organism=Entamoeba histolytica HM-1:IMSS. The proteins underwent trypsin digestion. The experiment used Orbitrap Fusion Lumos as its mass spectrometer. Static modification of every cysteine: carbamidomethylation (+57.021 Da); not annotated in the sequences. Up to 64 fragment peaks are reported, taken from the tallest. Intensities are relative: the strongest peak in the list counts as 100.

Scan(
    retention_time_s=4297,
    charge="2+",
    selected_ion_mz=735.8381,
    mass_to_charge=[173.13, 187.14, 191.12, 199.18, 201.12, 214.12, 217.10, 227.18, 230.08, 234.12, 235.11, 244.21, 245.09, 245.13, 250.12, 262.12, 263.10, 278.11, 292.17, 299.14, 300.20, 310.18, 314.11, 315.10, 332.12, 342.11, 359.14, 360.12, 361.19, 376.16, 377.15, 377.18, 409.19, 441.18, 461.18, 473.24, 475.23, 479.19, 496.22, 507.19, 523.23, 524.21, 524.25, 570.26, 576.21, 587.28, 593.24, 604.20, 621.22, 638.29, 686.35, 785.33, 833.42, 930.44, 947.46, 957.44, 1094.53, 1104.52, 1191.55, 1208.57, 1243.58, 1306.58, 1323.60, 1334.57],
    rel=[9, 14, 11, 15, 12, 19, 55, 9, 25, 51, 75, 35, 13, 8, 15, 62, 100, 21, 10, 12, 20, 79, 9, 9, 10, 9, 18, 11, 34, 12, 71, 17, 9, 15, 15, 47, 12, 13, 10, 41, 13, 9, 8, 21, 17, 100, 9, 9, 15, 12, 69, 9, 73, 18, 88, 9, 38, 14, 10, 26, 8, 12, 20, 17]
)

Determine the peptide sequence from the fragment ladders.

Precursor m/z 735.8381 at 2+ works out to 1469.662 Da neutral mass.

y fragments, read from the C-terminus, starting with one water and one proton (19.018):
y2 310.18: +291.16 = a gap, perhaps K + Y
y3 473.24: +163.06 = Y
y4 587.28: +114.04 = N
y5 686.35: +99.07 = V
y6 833.42: +147.07 = F
y7 947.46: +114.04 = N
y8 1094.53: +147.07 = F
y9 1208.57: +114.04 = N
y10 1323.60: +115.03 = D
Step from the final y ion to the whole peptide (MH+): 147.07 = F

The b series is read from the N-terminus and starts from a proton (1.007):
b2 263.10: +262.09 = a gap, perhaps D + F, or M + M
b3 377.15: +114.05 = N
b4 524.21: +147.06 = F

From these steps alone: FDNFNFVNY<gap 291.16>.

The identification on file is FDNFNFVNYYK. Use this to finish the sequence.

- YK: calculated 291.158, observed 291.16
The whole peptide comes to 1469.662 Da, against 1469.662 measured.

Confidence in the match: 0.99
Peak identities:
mz,ion
214.12,int(VN)
230.08,int(DN)
234.12,int(NF-CO)
235.11,a2
245.09,b2-H2O
250.12,int(NY-CO)
262.12,int(NF)
263.10,b2
278.11,int(NY)
292.17,y2-H2O
310.18,y2
359.14,b3-H2O
360.12,b3-NH3
361.19,int(NFV)
376.16,int(NFN)
377.15,b3
377.18,int(VNY)
409.19,int(FNF)
441.18,int(NYY)
473.24,y3
475.23,int(NFVN)
496.22,a4
507.19,b4-NH3
523.23,int(NFNF)
524.21,b4
524.25,int(FVNY)
570.26,y4-NH3
587.28,y4
621.22,b5-NH3
686.35,y5
833.42,y6
930.44,y7-NH3
947.46,y7
1094.53,y8
1191.55,y9-NH3
1208.57,y9
1323.60,y10